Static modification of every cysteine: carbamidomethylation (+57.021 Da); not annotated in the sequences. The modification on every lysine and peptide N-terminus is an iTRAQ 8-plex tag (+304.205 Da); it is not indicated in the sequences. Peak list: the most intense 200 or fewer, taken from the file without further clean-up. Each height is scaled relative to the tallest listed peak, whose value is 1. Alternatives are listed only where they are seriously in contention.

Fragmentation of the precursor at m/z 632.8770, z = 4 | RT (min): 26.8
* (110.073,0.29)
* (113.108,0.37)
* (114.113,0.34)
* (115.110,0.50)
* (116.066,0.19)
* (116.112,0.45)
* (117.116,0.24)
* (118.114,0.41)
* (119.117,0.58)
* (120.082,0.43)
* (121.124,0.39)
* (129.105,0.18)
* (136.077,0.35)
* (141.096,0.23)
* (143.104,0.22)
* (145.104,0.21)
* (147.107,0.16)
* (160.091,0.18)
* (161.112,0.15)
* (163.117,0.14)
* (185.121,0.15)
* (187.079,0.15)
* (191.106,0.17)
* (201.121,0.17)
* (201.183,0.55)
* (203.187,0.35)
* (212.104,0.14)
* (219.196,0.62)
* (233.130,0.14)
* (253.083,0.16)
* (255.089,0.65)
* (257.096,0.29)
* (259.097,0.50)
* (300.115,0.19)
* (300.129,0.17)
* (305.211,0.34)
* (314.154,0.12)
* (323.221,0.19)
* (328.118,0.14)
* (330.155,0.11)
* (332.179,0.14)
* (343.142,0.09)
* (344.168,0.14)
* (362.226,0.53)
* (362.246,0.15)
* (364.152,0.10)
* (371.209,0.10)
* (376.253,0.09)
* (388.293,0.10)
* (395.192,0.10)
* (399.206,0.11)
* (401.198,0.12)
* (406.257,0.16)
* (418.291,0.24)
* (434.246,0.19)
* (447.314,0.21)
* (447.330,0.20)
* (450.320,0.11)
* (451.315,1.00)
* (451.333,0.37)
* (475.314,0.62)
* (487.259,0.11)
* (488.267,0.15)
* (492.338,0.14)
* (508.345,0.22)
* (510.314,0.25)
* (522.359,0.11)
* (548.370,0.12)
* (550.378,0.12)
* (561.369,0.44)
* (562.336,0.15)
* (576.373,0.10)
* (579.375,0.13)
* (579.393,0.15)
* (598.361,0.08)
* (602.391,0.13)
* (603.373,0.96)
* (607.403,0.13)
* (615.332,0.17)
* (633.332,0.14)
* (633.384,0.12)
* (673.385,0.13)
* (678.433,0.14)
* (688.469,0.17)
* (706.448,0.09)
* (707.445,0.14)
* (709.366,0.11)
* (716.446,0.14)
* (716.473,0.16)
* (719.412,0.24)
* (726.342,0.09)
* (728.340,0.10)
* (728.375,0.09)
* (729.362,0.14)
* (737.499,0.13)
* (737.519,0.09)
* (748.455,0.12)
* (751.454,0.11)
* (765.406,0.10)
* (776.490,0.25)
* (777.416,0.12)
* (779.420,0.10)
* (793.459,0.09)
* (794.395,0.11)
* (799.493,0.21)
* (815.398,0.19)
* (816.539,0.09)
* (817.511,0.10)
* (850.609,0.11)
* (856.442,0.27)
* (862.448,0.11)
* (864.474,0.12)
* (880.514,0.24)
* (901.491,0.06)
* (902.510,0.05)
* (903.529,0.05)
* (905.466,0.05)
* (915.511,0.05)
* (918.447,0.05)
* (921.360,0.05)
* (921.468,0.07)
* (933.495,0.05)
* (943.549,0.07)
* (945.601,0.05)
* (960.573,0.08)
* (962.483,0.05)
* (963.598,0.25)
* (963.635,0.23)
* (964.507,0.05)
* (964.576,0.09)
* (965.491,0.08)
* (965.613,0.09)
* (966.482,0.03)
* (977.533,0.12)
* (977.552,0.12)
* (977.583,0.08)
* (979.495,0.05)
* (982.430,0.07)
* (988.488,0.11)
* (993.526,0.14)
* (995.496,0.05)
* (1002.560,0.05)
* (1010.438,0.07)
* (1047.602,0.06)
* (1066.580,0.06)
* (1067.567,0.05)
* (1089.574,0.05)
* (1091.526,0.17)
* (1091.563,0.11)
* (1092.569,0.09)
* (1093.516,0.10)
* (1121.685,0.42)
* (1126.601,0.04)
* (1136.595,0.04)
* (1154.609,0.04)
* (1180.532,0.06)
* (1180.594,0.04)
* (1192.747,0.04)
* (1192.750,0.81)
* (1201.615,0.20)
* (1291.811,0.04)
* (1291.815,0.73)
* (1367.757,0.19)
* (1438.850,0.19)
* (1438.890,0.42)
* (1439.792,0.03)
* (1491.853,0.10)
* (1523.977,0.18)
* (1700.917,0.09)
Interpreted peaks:
- 451.315: y1
- 579.375: y2
- 678.433: y3
- 793.459: y4
- 880.514: y5
- 977.552: y6
- 737.499: b1
- 850.609: b2
- 561.369: b5++
- 1192.750: b6
- 1291.815: b7
- 1438.890: b8
- 776.490: b9++
- 305.211: tag ion
- 113.108: reporter
- 114.113: reporter
- 115.110: reporter
- 116.112: reporter
- 117.116: reporter
- 118.114: reporter
- 119.117: reporter
Leading candidate: KIGVDAVFLPSDVQK 99%
Mods: only the fixed ones
Elemental formula: C95[13C]21H194N27[15N]3O31
Theoretical neutral mass: 2527.5142 Da
Precursor error: -13.9 ppm
Intensity explained: 25%
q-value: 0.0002
Precursor neutral mass: 2527.479 Da
Stretches of unproven order: G3-D5

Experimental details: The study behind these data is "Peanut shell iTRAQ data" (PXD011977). Biological source: Arachis hypogaea. The sample: run type: fraction series; material: shell; extract: high-pH reversed-phase peptide fraction; itraq channels: mixed treatment conditions. Protease: trypsin. The spectra were recorded on TripleTOF 5600.